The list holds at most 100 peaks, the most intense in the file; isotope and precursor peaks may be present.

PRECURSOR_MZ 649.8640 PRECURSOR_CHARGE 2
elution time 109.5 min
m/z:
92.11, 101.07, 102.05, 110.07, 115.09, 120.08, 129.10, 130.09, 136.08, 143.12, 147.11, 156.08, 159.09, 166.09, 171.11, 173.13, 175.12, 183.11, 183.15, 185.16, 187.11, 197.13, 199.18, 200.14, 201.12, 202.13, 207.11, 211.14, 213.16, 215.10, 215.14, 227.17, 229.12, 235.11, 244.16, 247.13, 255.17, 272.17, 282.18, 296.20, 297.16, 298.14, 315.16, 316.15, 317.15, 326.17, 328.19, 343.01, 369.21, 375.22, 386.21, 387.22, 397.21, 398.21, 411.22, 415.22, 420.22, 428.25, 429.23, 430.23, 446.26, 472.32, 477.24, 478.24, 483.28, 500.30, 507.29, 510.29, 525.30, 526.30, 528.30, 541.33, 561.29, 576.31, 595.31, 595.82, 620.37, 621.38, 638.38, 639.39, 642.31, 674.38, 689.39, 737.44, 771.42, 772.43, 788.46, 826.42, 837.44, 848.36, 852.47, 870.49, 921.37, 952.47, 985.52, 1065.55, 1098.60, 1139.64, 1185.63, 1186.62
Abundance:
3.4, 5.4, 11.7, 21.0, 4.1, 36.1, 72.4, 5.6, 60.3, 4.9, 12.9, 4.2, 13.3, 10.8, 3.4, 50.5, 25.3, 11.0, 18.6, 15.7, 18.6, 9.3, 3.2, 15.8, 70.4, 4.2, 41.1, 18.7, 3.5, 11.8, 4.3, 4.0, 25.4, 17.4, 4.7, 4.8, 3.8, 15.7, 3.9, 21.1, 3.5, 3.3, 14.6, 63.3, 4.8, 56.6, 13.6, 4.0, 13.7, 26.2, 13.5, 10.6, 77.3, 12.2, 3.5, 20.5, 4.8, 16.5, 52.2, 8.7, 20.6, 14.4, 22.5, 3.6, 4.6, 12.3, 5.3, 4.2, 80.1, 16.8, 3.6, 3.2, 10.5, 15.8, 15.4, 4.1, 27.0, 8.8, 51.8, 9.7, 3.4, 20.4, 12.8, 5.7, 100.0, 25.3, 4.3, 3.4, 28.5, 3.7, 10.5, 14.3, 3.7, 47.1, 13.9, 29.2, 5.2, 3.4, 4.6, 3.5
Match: LSLDVPLDAKID (99%)
Precursor mass error: +0.4 ppm
Share of listed intensity explained: 53%
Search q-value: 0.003
Source protein: HSP90B (MEDL_30224, A0A8S3SEB5)
Protein positions: 385-396
Protein's organism: Mytilus edulis
Precursor neutral mass: 1297.713 Da
Cleavage: one end was not made by the enzyme
Order not fixed by the main ion series: P6-L7, I11-D12
Peak labels: a2 = 173.13 | b2-H2O = 183.11 | b2 = 201.12 | b2 isotope = 202.13 | y2-H2O = 229.12 | y2 = 247.13 | b3-H2O = 296.20 | internal SLD-H2O = 298.14 | internal DAK = 315.16 | internal SLD = 316.15 | internal SLD isotope = 317.15 | internal PLD = 326.17 | internal LDV = 328.19 | y3 = 375.22 | y7^2 = 386.21 | internal PLDA = 397.21 | internal PLDA isotope = 398.21 | b4-H2O = 411.22 | internal SLDV = 415.22 | y4-H2O = 428.25 | b4 = 429.23 | b4 isotope = 430.23 | y4 = 446.26 | a5 = 500.30 | b5-H2O = 510.29 | internal PLDAK = 525.30 | internal PLDAK isotope = 526.30 | b5 = 528.30 | y5 = 561.29 | internal PLDAKI = 638.38 | internal PLDAKI isotope = 639.39 | y7 = 771.42 | y7 isotope = 772.43 | y8 = 870.49 | y9 = 985.52 | y10 = 1098.60 | y11 = 1185.63

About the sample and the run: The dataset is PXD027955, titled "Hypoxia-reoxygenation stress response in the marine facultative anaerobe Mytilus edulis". Material from Mytilus edulis was analysed. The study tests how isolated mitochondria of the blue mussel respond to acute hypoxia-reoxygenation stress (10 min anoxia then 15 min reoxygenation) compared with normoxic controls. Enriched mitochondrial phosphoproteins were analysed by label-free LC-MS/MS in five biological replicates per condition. Sample details: material: digestive gland mitochondria; extract: phosphoprotein enrichment; treatment: normoxic control. Digestion enzyme: trypsin. MS/MS acquired on Q Exactive.